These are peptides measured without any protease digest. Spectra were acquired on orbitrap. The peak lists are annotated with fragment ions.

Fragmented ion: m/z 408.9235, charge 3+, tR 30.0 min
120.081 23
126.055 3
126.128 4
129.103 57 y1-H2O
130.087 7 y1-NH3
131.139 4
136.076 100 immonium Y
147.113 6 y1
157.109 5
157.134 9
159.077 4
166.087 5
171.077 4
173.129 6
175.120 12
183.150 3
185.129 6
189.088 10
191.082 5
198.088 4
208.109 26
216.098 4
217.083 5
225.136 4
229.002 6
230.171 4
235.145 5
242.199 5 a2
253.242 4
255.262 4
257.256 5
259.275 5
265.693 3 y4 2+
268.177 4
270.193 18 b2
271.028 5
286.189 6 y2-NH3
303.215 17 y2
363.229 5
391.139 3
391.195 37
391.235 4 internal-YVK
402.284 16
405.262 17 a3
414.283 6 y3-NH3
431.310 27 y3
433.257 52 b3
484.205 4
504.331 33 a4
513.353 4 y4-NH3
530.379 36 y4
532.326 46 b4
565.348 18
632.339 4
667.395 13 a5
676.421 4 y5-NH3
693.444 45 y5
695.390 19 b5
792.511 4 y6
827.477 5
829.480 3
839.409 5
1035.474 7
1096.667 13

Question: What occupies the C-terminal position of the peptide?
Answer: Lysine, i.e. K.

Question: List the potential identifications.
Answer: RIYVYVKRK
Assignment confidence: secure, 99%